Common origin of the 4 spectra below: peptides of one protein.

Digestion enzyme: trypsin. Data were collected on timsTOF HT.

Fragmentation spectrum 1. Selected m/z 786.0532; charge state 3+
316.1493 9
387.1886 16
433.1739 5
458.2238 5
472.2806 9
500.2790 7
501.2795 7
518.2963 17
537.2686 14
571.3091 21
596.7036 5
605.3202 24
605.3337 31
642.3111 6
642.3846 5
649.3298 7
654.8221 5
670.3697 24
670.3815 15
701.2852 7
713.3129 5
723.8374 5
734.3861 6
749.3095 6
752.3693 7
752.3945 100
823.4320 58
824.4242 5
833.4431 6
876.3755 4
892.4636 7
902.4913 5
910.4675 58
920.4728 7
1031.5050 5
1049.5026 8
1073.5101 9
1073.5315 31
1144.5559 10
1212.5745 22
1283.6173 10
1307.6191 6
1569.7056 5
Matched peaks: 518.2963 y4, 605.3202 y5, 752.3945 y6, 823.4320 y7, 910.4675 y8, 1073.5315 y9, 537.2686 y9²⁺, 1144.5559 y10, 1307.6191 y11, 387.1886 b4, 500.2790 b5, 571.3091 b6, 670.3815 b7, 833.4431 b8, 920.4728 b9, 1049.5026 b10, 1212.5745 b11, 1283.6173 b12, 734.3861 y6-H2O, 892.4636 y8-H2O, 1031.5050 b10-H2O, 472.2806 a5, 642.3846 a7, 316.1493 int(LSD)
Shortlist: {"ALSDLAVYSEYAYSAFSETLR": 0.99}

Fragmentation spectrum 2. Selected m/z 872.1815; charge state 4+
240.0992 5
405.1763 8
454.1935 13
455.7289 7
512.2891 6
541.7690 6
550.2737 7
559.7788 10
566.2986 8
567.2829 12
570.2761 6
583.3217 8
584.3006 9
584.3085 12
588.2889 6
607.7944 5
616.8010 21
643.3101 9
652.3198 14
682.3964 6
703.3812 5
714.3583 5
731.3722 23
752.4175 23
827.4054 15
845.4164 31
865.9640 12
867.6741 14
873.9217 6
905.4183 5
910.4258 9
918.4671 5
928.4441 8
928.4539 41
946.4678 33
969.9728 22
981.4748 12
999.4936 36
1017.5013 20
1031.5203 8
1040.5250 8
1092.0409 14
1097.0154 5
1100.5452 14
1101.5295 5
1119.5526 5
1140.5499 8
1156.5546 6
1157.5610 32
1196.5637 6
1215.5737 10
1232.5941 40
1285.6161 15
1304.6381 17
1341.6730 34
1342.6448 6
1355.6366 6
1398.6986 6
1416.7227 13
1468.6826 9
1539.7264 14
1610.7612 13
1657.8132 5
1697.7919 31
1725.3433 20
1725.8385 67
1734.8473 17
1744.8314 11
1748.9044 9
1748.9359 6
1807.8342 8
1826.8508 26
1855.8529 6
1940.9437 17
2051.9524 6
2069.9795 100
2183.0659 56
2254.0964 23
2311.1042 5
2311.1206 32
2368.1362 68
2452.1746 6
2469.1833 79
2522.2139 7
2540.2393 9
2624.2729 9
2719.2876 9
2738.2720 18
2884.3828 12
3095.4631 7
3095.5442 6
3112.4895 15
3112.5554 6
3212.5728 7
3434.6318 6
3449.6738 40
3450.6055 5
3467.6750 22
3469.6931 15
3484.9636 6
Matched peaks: 512.2891 y4, 583.3217 y5, 682.3964 y6, 1031.5203 y9, 1468.6826 y13, 1539.7264 y14, 1610.7612 y15, 1697.7919 y16, 969.9728 y18²⁺, 2069.9795 y19, 2183.0659 y20, 1092.0409 y20²⁺, 2254.0964 y21, 2311.1206 y22, 2368.1362 y23, 2469.1833 y24, 2540.2393 y25, 584.3006 b5, 731.3722 b6, 845.4164 b7, 946.4678 b8, 1017.5013 b9, 1232.5941 b12, 1416.7227 b14, 1807.8342 y17-H2O, 2051.9524 y19-H2O, 2452.1746 y24-NH3, 2522.2139 y25-H2O, 2624.2729 y26-NH3, 2738.2720 y27-NH3, 2884.3828 y28-H2O, 3112.4895 y30-H2O, 3212.5728 y31-NH3, 240.0992 b2-NH3, 454.1935 b4-NH3, 566.2986 b5-H2O, 567.2829 b5-NH3, 827.4054 b7-H2O, 928.4539 b8-H2O, 999.4936 b9-H2O, 1100.5452 b10-H2O, 1101.5295 b10-NH3, 1157.5610 b11-H2O, 1215.5737 b12-NH3, 1285.6161 b13-H2O, 1398.6986 b14-H2O, 703.3812 a6, 918.4671 a8, 867.6741 prec-H2O⁴⁺
Shortlist: {"QQVDLFNTATGGAIMLQSAAHQGDFSDVAFFAK": 0.99}

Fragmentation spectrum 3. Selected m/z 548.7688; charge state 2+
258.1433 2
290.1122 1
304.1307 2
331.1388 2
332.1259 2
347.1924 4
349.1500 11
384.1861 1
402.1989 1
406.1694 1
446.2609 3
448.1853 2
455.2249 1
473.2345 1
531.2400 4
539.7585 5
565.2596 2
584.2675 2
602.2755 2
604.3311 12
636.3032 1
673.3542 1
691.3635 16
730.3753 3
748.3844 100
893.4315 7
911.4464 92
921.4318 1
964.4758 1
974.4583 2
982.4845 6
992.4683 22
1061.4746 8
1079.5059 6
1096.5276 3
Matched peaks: 347.1924 y3, 446.2609 y4, 604.3311 y6, 691.3635 y7, 748.3844 y8, 911.4464 y9, 982.4845 y10, 349.1500 b3, 406.1694 b4, 258.1433 y2-H2O, 673.3542 y7-H2O, 730.3753 y8-H2O, 893.4315 y9-H2O, 964.4758 y10-H2O, 331.1388 b3-H2O, 332.1259 b3-NH3, 539.7585 prec-H2O²⁺, 1096.5276 prec
Shortlist: {"NAYGSGTVAEK": 0.99}

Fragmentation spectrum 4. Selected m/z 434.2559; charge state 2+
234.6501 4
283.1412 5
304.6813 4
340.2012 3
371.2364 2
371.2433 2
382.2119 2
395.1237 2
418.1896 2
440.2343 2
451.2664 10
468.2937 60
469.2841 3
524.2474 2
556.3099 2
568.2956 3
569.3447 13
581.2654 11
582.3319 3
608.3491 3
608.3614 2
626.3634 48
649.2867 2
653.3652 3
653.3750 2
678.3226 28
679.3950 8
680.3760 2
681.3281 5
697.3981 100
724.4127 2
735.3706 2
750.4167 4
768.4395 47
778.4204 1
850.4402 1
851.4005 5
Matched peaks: 371.2433 y3, 468.2937 y4, 234.6501 y4²⁺, 569.3447 y5, 626.3634 y6, 697.3981 y7, 768.4395 y8, 451.2664 y4-NH3, 608.3491 y6-H2O, 304.6813 y6-H2O²⁺, 679.3950 y7-H2O, 680.3760 y7-NH3, 340.2012 y7-H2O²⁺, 750.4167 y8-H2O, 382.2119 b5-H2O
Shortlist: {"VAAGTPPVR": 0.99}

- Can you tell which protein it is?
  Major capsid protein (S3_011, A0A3S8G5Y1, Pseudomonas phage).

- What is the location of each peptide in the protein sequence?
  ALSDLAVYSEYAYSAFSETLR (2-22), QQVDLFNTATGGAIMLQSAAHQGDFSDVAFFAK (23-55), NAYGSGTVAEK (65-75), VAAGTPPVR (87-95).

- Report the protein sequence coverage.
  Coverage = 74/324 residues = 23%.